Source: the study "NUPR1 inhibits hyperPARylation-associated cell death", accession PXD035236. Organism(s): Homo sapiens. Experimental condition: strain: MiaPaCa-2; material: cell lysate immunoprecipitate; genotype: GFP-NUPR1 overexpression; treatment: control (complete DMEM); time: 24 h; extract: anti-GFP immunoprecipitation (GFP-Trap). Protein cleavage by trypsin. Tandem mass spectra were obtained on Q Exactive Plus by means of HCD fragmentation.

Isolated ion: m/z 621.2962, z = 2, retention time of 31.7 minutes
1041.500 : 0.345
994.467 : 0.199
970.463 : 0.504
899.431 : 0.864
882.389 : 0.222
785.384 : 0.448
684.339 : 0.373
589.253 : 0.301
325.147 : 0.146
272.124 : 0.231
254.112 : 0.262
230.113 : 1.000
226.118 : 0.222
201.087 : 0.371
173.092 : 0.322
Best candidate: EAAANTNRPSPGG
Match confidence: 99%
PTMs: none
Calculated monoisotopic mass: 1240.5796 Da
Precursor error: -1.4 ppm
Explained intensity: 91%
Protein match: Nuclear protein 1 (NUPR1, O60356)
Peptide ends: one end was not made by the enzyme
Assignments: 173.092 a2 | 201.087 b2 | 230.113 y3 | 254.112 b3-H2O | 272.124 b3 | 325.147 b4-H2O | 684.339 y7 | 785.384 y8 | 882.389 y9-NH3 | 899.431 y9 | 970.463 y10 | 994.467 b10-H2O | 1041.500 y11